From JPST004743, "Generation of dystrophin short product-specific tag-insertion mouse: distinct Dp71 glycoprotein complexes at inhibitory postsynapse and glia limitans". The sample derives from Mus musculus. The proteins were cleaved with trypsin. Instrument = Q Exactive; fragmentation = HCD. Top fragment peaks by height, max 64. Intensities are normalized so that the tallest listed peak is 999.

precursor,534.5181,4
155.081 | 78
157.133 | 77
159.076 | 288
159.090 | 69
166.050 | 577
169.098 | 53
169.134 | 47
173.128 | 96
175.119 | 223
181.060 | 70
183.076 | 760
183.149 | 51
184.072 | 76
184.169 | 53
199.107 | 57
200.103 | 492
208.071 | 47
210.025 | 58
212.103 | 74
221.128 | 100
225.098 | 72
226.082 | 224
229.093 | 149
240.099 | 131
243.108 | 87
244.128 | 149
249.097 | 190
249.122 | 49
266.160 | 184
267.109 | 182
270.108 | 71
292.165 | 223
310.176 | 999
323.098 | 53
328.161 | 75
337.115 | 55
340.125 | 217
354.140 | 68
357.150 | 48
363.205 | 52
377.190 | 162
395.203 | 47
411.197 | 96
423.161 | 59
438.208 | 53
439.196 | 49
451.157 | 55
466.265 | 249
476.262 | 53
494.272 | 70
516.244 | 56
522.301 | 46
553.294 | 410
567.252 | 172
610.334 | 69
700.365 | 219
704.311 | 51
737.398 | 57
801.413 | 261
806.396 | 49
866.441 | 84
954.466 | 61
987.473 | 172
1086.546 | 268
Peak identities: 183.08 -> b2-NH3, 200.10 -> b2, 221.13 -> int. TF-CO, 229.09 -> int. NN, 243.11 -> int. QN, 244.13 -> int. SGV, 249.10 -> int. EH-H2O, 249.12 -> int. TF, 266.16 -> int. HK, 267.11 -> int. EH, 292.17 -> y2-H2O, 310.18 -> y2, 328.16 -> b3, 357.15 -> int. QNN, 377.19 -> int. EHK-H2O, 395.20 -> int. EHK, 466.27 -> y4, 494.27 -> int. VEHK, 553.29 -> y5, 700.37 -> y6, 801.41 -> y7, 987.47 -> y8, 1086.55 -> y9
ID: AQQNNVEHKVE[+57.0215]TFSGVYK
Estimated confidence: 85%
Modifications: carbamidomethylation on E11
Chemical formula: C93H143N27O31
Monoisotopic mass: 2134.0443 Da
Mass error: -0.5 ppm
Matched intensity: 58%
Bond coverage: 9 of 17
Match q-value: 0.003
Taxon: Mus musculus
Precursor neutral mass: 2134.043 Da
Residues whose order the peaks leave open: A1-Q2, N4-K9, G15-V16, Y17-K18